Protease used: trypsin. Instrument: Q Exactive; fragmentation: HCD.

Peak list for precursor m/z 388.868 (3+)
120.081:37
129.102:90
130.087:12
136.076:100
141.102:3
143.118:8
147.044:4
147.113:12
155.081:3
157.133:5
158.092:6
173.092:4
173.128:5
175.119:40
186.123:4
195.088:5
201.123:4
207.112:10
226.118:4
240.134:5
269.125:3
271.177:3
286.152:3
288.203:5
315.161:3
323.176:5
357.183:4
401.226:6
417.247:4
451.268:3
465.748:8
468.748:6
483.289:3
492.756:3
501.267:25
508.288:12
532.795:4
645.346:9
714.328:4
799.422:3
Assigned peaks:
| m/z | ion |
|---|---|
| 136.076 | immonium Y |
| 158.092 | y1-NH3 |
| 175.119 | y1 |
| 195.088 | internal HG |
| 207.112 | a2 |
| 271.177 | y2-NH3 |
| 286.152 | internal ER |
| 288.203 | y2 |
| 323.176 | y5^2 |
| 401.226 | y6^2 |
| 451.268 | y3 |
| 465.748 | y7^2 |
| 492.756 | y8-NH3^2 |
| 501.267 | y8^2 |
| 508.288 | y4 |
| 645.346 | y5 |
| 714.328 | b6 |
Peptide candidates:
1. YAERHGYIR (prob. 99%)
Theoretical neutral mass: 1163.5836 Da | Bonds covered: 8 of 8 | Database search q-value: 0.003 | Stretches of unproven order: none